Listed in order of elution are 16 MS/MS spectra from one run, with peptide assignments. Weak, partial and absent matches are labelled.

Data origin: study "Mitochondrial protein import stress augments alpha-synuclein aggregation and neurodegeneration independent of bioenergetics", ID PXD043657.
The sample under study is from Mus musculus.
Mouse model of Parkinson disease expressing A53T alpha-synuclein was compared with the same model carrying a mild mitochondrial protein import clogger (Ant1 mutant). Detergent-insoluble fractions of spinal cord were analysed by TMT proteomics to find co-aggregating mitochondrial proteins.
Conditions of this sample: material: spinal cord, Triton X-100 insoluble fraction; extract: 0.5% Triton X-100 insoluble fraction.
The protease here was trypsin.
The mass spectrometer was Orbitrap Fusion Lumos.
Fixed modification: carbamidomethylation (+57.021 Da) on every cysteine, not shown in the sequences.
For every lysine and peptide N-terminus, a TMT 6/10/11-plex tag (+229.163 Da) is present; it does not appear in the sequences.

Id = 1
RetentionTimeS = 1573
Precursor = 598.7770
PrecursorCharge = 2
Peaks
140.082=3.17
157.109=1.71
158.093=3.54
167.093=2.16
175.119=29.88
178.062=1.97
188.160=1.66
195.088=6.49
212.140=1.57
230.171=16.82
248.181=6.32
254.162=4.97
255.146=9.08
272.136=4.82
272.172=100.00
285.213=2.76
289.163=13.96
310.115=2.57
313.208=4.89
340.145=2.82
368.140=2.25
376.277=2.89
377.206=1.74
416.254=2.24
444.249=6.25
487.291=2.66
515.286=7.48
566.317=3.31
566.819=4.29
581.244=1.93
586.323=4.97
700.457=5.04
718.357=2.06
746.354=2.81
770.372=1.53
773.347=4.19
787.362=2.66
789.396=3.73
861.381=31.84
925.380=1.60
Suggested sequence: M(+15.99)MAACDPR
Match probability: 45%
Peaks accounted for: 175.119 = y1; 272.172 = y2; 377.206 = b1; 925.380 = b6; 157.109 = y1-H2O; 158.093 = y1-NH3; 254.162 = y2-H2O; 255.146 = y2-NH3; 444.249 = b2-CH4SO; 515.286 = b3-CH4SO; 586.323 = b4-CH4SO; 746.354 = b5-CH4SO; 861.381 = b6-CH4SO; 230.171 = intact tag

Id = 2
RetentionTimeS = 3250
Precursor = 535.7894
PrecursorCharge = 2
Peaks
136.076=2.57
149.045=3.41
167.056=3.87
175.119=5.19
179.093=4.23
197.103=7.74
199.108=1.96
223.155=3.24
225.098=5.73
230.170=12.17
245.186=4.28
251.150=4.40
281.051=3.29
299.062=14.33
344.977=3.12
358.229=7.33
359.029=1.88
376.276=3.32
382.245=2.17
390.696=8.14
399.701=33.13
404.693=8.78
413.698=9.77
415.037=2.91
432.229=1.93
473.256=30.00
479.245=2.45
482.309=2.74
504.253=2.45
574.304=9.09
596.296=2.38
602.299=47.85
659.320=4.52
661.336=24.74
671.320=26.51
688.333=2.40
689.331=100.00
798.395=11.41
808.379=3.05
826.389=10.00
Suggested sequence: QDESHLL
Match probability: 95%
Peaks accounted for: 245.186 = y2; 382.245 = y3; 358.229 = b1; 473.256 = b2; 602.299 = b3; 689.331 = b4; 826.389 = b5; 413.698 = b5²⁺; 671.320 = b4-H2O; 808.379 = b5-H2O; 404.693 = b5-H2O²⁺; 574.304 = a3; 661.336 = a4; 798.395 = a5; 197.103 = SH-CO internal; 223.155 = HL-CO internal; 225.098 = SH internal; 251.150 = HL internal; 230.170 = intact tag

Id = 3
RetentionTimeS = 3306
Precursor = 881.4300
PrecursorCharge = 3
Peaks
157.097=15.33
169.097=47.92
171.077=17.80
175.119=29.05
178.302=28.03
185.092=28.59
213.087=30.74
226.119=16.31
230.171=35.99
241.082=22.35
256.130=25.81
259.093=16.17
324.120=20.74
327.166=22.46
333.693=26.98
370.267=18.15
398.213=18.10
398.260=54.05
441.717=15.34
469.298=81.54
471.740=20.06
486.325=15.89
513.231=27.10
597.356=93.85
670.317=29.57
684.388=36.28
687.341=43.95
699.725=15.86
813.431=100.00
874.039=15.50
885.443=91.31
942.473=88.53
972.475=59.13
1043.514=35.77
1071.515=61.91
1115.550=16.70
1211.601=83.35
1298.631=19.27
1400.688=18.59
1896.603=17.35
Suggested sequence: PAAQSEEETATSPAASPTPQSAER
Match probability: 99%
Peaks accounted for: 175.119 = y1; 687.341 = y6; 885.443 = y8; 972.475 = y9; 1043.514 = y10; 1211.601 = y12; 1298.631 = y13; 398.260 = b2; 469.298 = b3; 597.356 = b4; 684.388 = b5; 813.431 = b6; 942.473 = b7; 1071.515 = b8; 670.317 = y6-NH3; 370.267 = a2; 157.097 = SP-CO internal; 169.097 = PA internal; 185.092 = SP internal; 226.119 = PQ internal; 241.082 = EE-H2O internal; 256.130 = SPA internal; 259.093 = EE internal; 327.166 = TPQ internal; 513.231 = PQSAE internal; 230.171 = intact tag

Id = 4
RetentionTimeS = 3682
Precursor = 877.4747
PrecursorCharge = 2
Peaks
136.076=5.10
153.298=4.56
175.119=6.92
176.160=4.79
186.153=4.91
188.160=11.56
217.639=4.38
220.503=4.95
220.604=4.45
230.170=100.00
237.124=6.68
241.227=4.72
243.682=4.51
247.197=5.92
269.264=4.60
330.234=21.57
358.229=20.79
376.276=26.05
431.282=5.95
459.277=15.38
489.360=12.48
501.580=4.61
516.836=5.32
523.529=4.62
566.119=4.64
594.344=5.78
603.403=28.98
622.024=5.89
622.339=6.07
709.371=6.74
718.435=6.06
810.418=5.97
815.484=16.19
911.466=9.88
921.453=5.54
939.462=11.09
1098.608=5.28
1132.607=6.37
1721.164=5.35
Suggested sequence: QTYSTEPN(+0.98)NLK
Match probability: 95%
Peaks accounted for: 376.276 = y1; 489.360 = y2; 603.403 = y3; 718.435 = y4; 815.484 = y5; 1132.607 = y8; 358.229 = b1; 459.277 = b2; 622.339 = b3; 709.371 = b4; 810.418 = b5; 939.462 = b6; 921.453 = b6-H2O; 330.234 = a1; 431.282 = a2; 594.344 = a3; 911.466 = a6; 136.076 = imm Y; 230.170 = intact tag

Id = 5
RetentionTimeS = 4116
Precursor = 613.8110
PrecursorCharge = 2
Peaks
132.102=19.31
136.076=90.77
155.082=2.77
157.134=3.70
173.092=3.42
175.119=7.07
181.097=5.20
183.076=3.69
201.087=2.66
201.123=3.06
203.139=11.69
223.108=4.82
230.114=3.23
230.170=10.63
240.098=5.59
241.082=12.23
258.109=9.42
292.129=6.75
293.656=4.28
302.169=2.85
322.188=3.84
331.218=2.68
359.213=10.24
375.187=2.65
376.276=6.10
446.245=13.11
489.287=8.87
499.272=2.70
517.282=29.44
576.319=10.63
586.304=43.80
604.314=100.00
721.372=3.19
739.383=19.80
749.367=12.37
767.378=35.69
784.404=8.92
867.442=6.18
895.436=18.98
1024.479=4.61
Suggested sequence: ESASYQEAL
Match probability: 99%
Peaks accounted for: 132.102 = y1; 203.139 = y2; 359.213 = b1; 446.245 = b2; 517.282 = b3; 604.314 = b4; 767.378 = b5; 895.436 = b6; 1024.479 = b7; 499.272 = b3-H2O; 586.304 = b4-H2O; 749.367 = b5-H2O; 331.218 = a1; 489.287 = a3; 576.319 = a4; 739.383 = a5; 867.442 = a6; 173.092 = EA-CO internal; 183.076 = EA-H2O internal; 201.087 = EA internal; 230.114 = QE-CO internal; 240.098 = QE-H2O internal; 258.109 = QE internal; 292.129 = YQ internal; 136.076 = imm Y; 230.170 = intact tag

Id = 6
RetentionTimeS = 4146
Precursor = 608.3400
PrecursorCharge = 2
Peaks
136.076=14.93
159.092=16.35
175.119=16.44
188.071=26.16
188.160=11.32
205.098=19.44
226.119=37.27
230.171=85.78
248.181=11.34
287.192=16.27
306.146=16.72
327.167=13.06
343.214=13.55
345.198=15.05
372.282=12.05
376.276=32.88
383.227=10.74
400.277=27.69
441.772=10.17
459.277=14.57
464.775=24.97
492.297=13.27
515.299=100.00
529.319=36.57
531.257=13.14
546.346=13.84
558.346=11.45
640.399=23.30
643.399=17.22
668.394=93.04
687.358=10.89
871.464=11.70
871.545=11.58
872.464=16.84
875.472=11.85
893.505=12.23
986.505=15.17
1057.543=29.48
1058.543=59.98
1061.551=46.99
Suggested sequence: GLERPQTW
Match probability: 99%
Peaks accounted for: 205.098 = y1; 306.146 = y2; 531.257 = y4; 687.358 = y5; 287.192 = b1; 400.277 = b2; 529.319 = b3; 343.214 = b4²⁺; 668.394 = b4-NH3; 383.227 = b5-NH3²⁺; 893.505 = b6-NH3; 372.282 = a2; 327.167 = PQT internal; 159.092 = imm W; 230.171 = intact tag

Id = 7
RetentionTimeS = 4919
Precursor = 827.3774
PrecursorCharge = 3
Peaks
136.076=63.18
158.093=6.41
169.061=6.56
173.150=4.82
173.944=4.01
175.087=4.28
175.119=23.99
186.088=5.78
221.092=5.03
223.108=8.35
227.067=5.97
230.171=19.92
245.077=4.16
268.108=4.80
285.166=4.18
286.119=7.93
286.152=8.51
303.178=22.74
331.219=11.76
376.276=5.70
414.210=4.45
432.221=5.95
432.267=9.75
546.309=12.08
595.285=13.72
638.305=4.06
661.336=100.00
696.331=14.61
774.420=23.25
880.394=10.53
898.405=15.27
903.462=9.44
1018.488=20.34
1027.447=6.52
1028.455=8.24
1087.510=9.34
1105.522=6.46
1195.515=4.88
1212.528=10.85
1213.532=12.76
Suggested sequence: TTNDLEDSYGQEW(+15.99)TYEQR
Match probability: 90%
Peaks accounted for: 175.119 = y1; 303.178 = y2; 432.221 = y3; 595.285 = y4; 696.331 = y5; 898.405 = y6; 1027.447 = y7; 1212.528 = y9; 331.219 = b1; 432.267 = b2; 546.309 = b3; 661.336 = b4; 774.420 = b5; 903.462 = b6; 1018.488 = b7; 1105.522 = b8; 158.093 = y1-NH3; 285.166 = y2-H2O; 286.152 = y2-NH3; 414.210 = y3-H2O; 880.394 = y6-H2O; 1087.510 = b8-H2O; 186.088 = GQ internal; 221.092 = YG internal; 227.067 = ED-H2O internal; 245.077 = ED internal; 136.076 = imm Y; 230.171 = intact tag; 1028.455 = y7 M+1; 1213.532 = y9 M+1

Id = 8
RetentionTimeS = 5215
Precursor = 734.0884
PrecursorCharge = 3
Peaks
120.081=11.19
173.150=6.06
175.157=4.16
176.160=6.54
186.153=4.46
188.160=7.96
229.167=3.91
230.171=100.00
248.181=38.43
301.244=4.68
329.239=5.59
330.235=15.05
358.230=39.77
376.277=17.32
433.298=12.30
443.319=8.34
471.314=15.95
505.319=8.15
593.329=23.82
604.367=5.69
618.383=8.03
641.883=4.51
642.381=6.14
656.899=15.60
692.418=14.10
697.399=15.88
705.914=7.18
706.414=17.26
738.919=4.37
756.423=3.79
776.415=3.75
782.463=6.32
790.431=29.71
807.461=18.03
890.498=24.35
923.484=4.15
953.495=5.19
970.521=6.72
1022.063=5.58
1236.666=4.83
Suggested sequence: QIFGDYKT(-18.01)TICGK
Match probability: 90%
Peaks accounted for: 376.277 = y1; 433.298 = y2; 593.329 = y3; 706.414 = y4; 807.461 = y5; 890.498 = y6; 705.914 = y8²⁺; 358.230 = b1; 471.314 = b2; 618.383 = b3; 790.431 = b5; 953.495 = b6; 697.399 = b8²⁺; 738.919 = b9-H2O²⁺; 330.235 = a1; 443.319 = a2; 604.367 = YKT(-18.01) internal; 120.081 = imm F; 230.171 = intact tag

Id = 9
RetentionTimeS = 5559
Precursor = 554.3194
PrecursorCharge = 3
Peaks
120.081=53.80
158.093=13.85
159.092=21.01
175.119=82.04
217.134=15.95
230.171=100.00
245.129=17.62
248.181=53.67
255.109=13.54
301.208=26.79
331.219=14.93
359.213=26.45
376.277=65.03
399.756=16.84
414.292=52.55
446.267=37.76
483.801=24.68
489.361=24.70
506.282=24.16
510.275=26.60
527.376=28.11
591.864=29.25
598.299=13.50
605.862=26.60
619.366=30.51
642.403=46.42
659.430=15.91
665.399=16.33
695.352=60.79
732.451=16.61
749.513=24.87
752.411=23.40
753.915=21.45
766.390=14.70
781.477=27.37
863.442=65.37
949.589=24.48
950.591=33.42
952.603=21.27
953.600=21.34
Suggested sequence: ALIDRPAPFFER
Match probability: 99%
Peaks accounted for: 175.119 = y1; 598.299 = y4; 695.352 = y5; 766.390 = y6; 863.442 = y7; 510.275 = y8²⁺; 301.208 = b1; 414.292 = b2; 527.376 = b3; 642.403 = b4; 399.756 = b5²⁺; 483.801 = b7²⁺; 605.862 = b9²⁺; 158.093 = y1-NH3; 781.477 = b5-NH3; 217.134 = PF-CO internal; 245.129 = PF internal; 120.081 = imm F; 230.171 = intact tag

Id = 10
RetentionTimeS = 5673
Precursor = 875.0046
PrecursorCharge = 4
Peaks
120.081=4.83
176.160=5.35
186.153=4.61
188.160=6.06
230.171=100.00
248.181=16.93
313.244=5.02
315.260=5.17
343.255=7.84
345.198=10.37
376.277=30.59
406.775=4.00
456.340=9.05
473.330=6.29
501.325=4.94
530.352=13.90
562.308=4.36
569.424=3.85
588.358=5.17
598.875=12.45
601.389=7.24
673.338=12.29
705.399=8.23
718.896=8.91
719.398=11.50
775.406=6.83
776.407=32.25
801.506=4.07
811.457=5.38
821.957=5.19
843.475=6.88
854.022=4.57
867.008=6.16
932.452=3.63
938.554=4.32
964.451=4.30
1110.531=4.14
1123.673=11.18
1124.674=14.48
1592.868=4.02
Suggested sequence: DVNDTASFKPPEVASKPPGASLAGPK
Match probability: 90%
Peaks accounted for: 376.277 = y1; 473.330 = y2; 530.352 = y3; 601.389 = y4; 801.506 = y6; 1123.673 = y10; 345.198 = b1; 673.338 = b4; 932.452 = b7; 718.896 = b9²⁺; 120.081 = imm F; 230.171 = intact tag; 719.398 = b9²⁺ M+1; 1124.674 = y10 M+1

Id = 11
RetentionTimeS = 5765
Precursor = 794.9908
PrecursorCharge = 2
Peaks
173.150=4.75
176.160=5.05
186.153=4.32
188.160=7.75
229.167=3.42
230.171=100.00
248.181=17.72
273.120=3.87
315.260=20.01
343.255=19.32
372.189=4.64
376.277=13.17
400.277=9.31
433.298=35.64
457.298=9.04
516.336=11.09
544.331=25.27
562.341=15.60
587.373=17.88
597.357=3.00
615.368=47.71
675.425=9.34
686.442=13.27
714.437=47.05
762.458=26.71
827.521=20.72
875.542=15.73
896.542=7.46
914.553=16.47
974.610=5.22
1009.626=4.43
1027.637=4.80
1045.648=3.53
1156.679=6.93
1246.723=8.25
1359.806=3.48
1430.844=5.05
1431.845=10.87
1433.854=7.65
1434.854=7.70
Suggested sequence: LGGSAVISLEGK
Match probability: 99%
Peaks accounted for: 376.277 = y1; 433.298 = y2; 562.341 = y3; 675.425 = y4; 762.458 = y5; 875.542 = y6; 974.610 = y7; 1045.648 = y8; 1246.723 = y11; 343.255 = b1; 400.277 = b2; 457.298 = b3; 544.331 = b4; 615.368 = b5; 714.437 = b6; 827.521 = b7; 914.553 = b8; 1027.637 = b9; 1156.679 = b10; 597.357 = b5-H2O; 896.542 = b8-H2O; 1009.626 = b9-H2O; 315.260 = a1; 516.336 = a4; 587.373 = a5; 686.442 = a6; 273.120 = GGSA internal; 230.171 = intact tag

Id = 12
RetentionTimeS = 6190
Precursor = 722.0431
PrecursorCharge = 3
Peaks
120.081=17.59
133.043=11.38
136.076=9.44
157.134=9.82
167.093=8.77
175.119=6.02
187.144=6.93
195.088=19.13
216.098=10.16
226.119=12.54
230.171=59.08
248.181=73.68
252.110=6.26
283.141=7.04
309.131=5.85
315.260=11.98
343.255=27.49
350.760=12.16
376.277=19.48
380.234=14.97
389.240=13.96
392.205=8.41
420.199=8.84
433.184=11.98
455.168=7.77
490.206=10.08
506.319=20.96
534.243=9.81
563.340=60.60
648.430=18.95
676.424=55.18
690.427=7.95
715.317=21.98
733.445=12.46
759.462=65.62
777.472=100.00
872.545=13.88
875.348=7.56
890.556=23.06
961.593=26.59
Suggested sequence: LYGITIALSQCPQGHNY
Match probability: 99%
Peaks accounted for: 433.184 = y3; 490.206 = y4; 715.317 = y6; 875.348 = y7; 343.255 = b1; 506.319 = b2; 563.340 = b3; 676.424 = b4; 777.472 = b5; 890.556 = b6; 961.593 = b7; 759.462 = b5-H2O; 872.545 = b6-H2O; 315.260 = a1; 648.430 = a4; 167.093 = GH-CO internal; 195.088 = GH internal; 216.098 = SQ internal; 226.119 = PQ internal; 252.110 = HN internal; 283.141 = PQG internal; 309.131 = GHN internal; 420.199 = PQGH internal; 534.243 = PQGHN internal; 133.043 = imm C(cam); 136.076 = imm Y; 230.171 = intact tag

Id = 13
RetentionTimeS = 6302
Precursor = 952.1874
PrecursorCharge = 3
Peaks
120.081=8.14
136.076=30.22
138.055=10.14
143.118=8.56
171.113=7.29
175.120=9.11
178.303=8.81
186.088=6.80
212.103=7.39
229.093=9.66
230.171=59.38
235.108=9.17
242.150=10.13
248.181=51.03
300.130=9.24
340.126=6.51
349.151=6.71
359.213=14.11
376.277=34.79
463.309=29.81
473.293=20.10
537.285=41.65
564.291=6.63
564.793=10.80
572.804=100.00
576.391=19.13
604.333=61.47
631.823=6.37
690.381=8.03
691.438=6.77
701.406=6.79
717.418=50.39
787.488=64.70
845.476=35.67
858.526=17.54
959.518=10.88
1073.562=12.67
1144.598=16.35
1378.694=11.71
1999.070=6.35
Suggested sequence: GSVMIQNNAYAVAVANYAPNLSK picked at isotope +1
Match probability: 99%
Peaks accounted for: 376.277 = y1; 463.309 = y2; 576.391 = y3; 787.488 = y5; 858.526 = y6; 473.293 = b3; 604.333 = b4; 717.418 = b5; 845.476 = b6; 959.518 = b7; 1073.562 = b8; 1144.598 = b9; 1378.694 = b11; 143.118 = AV-CO internal; 171.113 = AV internal; 186.088 = NA internal; 212.103 = PN internal; 229.093 = NN internal; 235.108 = AY internal; 242.150 = IQ internal; 300.130 = NNA internal; 349.151 = NAY internal; 136.076 = imm Y; 230.171 = intact tag

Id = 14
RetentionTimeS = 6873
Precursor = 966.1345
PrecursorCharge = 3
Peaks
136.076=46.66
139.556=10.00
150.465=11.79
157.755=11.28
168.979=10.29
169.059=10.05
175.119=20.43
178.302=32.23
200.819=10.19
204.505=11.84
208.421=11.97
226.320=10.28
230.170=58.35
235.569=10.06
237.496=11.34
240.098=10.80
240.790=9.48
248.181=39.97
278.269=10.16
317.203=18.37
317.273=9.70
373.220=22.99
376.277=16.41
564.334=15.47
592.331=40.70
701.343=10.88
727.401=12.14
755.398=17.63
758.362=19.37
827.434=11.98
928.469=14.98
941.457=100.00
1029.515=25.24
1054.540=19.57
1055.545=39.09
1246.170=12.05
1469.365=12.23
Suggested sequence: SFQYADIYEQMM(+15.99)LTGLGPACPTR picked at isotope +2
Match probability: 60%
Also possible: SFQYADIYEQM(+15.99)MLTGLGPACPTR picked at isotope +2 (40%)
Positional isomers that this scan does not fully resolve.
Peaks accounted for, taking the likeliest candidate: 175.119 = y1; 373.220 = y3; 701.343 = y6; 758.362 = y7; 928.469 = y9; 1029.515 = y10; 317.203 = b1; 592.331 = b3; 755.398 = b4; 941.457 = b6; 1054.540 = b7; 564.334 = a3; 727.401 = a4; 136.076 = imm Y; 230.170 = intact tag; 1055.545 = b7 M+1

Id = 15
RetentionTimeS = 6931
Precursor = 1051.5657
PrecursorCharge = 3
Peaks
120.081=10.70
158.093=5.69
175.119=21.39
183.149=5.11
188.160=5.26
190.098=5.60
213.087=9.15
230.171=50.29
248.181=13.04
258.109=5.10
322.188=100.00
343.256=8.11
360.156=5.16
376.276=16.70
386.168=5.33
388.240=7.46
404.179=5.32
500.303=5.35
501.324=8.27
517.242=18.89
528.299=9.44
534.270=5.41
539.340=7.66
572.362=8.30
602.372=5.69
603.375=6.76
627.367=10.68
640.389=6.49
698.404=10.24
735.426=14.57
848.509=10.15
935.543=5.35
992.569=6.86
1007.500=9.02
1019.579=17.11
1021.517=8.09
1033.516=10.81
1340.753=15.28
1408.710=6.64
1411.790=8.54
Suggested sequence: ITQYISGANCAHQLPIAEAMLTYK picked at isotope +1
Match probability: 90%
Peaks accounted for: 376.276 = y1; 539.340 = y2; 640.389 = y3; 343.256 = b1; 572.362 = b3; 735.426 = b4; 848.509 = b5; 935.543 = b6; 992.569 = b7; 1408.710 = b11; 230.171 = intact tag

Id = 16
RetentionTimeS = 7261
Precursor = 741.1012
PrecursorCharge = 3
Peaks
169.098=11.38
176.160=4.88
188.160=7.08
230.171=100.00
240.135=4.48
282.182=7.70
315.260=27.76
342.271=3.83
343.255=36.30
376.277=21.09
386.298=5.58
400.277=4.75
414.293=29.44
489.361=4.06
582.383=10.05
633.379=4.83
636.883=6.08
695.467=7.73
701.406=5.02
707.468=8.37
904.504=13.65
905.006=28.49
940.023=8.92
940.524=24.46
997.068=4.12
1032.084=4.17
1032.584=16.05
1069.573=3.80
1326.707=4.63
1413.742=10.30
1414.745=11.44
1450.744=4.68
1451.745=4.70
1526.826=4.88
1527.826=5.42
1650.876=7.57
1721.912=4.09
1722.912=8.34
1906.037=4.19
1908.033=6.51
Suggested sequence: IAPALISSGISVVEQEK with a sodium ion in place of a proton (+21.982 Da) (unlocalised)
Match probability: 90%
Peaks accounted for: 376.277 = y1; 633.379 = y3; 1069.573 = y7; 1326.707 = y10; 1413.742 = y11; 1526.826 = y12; 904.504 = y15²⁺; 940.023 = y16²⁺; 343.255 = b1; 414.293 = b2; 582.383 = b4; 695.467 = b5; 315.260 = a1; 386.298 = a2; 240.135 = APA internal; 282.182 = PAL internal; 230.171 = intact tag; 905.006 = y15²⁺ M+1; 1414.745 = y11 M+1; 1527.826 = y12 M+1